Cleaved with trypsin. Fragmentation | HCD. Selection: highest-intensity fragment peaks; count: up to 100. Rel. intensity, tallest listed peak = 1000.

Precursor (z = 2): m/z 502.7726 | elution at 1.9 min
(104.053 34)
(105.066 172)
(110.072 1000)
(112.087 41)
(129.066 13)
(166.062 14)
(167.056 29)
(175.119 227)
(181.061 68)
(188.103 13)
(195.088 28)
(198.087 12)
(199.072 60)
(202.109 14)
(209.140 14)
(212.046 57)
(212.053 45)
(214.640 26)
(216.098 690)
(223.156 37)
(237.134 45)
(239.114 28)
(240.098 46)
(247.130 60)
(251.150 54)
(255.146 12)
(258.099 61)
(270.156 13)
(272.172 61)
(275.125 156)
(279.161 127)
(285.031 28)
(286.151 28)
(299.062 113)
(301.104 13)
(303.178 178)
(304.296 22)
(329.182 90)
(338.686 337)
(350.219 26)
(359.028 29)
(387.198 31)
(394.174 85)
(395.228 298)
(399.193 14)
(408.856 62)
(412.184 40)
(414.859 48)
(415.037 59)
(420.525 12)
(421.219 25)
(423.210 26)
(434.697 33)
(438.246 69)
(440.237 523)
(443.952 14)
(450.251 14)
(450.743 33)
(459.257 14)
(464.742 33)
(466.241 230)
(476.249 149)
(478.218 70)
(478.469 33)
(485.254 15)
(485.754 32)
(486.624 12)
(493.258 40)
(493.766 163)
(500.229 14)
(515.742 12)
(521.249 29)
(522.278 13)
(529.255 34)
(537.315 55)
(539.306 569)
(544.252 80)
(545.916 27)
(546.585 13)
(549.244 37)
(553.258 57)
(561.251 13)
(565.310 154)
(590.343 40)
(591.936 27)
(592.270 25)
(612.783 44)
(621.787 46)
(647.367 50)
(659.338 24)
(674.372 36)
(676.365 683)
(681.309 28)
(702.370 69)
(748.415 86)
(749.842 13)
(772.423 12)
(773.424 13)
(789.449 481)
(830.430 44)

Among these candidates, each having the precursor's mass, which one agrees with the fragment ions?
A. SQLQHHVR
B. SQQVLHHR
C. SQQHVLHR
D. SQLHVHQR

Option D: SQLHVHQR. b and y ions matched in the spectrum: 9 for A, 6 for B, 6 for C and 16 for D.

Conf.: secure
Peak annotations: {"110.072": "immonium H", "112.087": "immonium R-NH3", "175.119": "y1", "188.103": "a2", "198.087": "b2-H2O", "199.072": "b2-NH3", "209.140": "internal HV-CO", "216.098": "b2", "223.156": "internal LH-CO", "237.134": "internal HV", "251.150": "internal LH", "270.156": "y4++", "286.151": "y2-NH3", "303.178": "y2", "329.182": "b3", "338.686": "y5++", "350.219": "internal LHV", "395.228": "y6++", "423.210": "y3-NH3", "438.246": "a4", "440.237": "y3", "450.743": "y7-NH3++", "459.257": "y7++", "466.241": "b4", "493.766": "parent-H2O++", "522.278": "y4-NH3", "537.315": "a5", "539.306": "y4", "565.310": "b5", "659.338": "y5-NH3", "674.372": "a6", "676.365": "y5", "702.370": "b6", "772.423": "y6-NH3", "789.449": "y6", "830.430": "b7"}